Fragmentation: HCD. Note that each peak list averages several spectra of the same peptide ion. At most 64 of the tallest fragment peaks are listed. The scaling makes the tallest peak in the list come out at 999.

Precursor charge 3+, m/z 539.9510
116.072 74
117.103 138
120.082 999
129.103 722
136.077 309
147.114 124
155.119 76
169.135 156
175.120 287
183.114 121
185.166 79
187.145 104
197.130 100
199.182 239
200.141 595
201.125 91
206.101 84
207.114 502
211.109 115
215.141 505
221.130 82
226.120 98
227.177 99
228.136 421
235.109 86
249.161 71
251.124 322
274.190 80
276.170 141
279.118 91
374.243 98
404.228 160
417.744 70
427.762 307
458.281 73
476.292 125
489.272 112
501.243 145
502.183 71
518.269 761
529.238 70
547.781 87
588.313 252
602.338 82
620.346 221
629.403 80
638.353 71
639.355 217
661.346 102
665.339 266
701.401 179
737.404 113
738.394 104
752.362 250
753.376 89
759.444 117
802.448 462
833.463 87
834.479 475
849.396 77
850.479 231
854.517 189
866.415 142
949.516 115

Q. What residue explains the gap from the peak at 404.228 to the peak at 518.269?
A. gap=114.041; residue=asparagine (N); residue mass=114.043

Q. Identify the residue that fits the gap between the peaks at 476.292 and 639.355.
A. The residue mass of tyrosine (Y) is 163.063, which matches the gap of 163.063.

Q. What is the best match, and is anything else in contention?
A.
#1 SFKLYLNSFNQTR (0.99)

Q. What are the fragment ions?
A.
- 120.082: immonium F
- 136.077: immonium Y
- 175.120: y1
- 207.114: a2
- 235.109: b2
- 251.124: y4-17^2+
- 276.170: y2
- 404.228: y3
- 458.281: b4-18
- 476.292: b4
- 501.243: y4-17
- 518.269: y4
- 639.355: b5
- 665.339: y5
- 849.396: y7-17
- 866.415: y7

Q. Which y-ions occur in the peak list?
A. y1, y2, y3, y4, y5 and y7.